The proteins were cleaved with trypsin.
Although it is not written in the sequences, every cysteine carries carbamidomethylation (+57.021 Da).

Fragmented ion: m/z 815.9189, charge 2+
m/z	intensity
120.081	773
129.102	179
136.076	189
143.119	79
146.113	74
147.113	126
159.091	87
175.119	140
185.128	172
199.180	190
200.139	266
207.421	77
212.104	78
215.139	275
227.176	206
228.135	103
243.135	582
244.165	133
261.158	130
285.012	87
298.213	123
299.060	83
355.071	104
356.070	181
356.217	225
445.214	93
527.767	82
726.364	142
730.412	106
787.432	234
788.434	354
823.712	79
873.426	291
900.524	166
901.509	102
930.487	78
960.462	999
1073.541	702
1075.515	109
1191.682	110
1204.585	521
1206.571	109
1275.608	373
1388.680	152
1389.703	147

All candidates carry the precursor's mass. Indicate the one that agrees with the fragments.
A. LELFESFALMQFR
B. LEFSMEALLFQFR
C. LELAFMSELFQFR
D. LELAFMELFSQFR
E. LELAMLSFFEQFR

Selected: E, LELAMLSFFEQFR.

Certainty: 99%
Marked peaks: 960.462 -> y7, 120.081 -> imm(F), 1073.541 -> y8, 243.135 -> b2, 1204.585 -> y9, 1275.608 -> y10, 873.426 -> y6, 215.139 -> a2, 356.217 -> b3, 185.128 -> int. LA, 726.364 -> y5, 175.119 -> y1, 445.214 -> int. ELAM